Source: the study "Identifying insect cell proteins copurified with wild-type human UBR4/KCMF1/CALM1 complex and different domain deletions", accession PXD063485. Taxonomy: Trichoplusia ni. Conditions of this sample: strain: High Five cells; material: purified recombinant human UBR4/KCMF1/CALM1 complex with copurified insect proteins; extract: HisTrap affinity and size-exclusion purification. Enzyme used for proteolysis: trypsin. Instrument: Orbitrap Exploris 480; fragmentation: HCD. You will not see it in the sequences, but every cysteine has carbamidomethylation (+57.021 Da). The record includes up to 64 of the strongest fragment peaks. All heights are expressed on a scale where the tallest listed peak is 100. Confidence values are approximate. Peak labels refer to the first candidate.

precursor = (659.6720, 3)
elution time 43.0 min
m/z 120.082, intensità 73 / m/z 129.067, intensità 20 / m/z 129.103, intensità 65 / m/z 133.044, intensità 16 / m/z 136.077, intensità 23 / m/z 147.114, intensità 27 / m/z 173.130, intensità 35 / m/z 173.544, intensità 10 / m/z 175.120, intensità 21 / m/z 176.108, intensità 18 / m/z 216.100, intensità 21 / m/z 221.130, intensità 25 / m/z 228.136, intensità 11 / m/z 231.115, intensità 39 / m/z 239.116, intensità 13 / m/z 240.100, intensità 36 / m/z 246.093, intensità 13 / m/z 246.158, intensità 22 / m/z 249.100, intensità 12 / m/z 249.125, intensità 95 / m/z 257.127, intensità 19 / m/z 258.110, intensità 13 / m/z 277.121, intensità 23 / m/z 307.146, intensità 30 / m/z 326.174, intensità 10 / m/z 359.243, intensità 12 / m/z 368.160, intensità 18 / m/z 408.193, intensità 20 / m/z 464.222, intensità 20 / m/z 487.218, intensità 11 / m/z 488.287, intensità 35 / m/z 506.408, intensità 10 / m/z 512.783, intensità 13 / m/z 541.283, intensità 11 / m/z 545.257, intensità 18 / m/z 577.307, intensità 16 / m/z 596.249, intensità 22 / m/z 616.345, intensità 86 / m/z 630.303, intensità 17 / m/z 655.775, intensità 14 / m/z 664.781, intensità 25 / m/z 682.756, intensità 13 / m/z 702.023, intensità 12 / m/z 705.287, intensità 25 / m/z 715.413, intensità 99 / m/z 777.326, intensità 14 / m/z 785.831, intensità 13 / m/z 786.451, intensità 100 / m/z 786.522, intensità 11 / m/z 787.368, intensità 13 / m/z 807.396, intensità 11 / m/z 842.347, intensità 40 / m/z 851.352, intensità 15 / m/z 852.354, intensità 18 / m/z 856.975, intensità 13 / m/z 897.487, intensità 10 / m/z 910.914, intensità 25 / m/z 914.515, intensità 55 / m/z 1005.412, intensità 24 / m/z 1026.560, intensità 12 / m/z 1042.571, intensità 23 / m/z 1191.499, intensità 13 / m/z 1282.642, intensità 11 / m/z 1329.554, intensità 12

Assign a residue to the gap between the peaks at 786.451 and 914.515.
For a gap of 128.064, the match is glutamine (Q), with residue mass 128.059.

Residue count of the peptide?
Residue count: 17.

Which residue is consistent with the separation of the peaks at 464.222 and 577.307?
The spacing comes out at 113.085. That corresponds to leucine or isoleucine (L/I), residue mass 113.084.

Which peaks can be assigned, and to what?
175.120 y1
246.158 y2
359.243 y3
488.287 y4
616.345 y5
715.413 y6
786.451 y7
914.515 y8
1042.571 y9
249.125 b2
464.222 b4
577.307 b5
807.396 b7
897.487 y8-NH3
512.783 y9-H2O++
1282.642 y11-NH3
231.115 b2-H2O
221.130 a2
216.100 int(SQ)
228.136 int(VQ)
240.100 int(EQ-H2O)
257.127 int(QQ)
258.110 int(EQ)
487.218 int(TEQQ)
120.082 immonium F

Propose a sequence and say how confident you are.
FTSQLTEQQQAVQELAR
Assignment confidence: very strong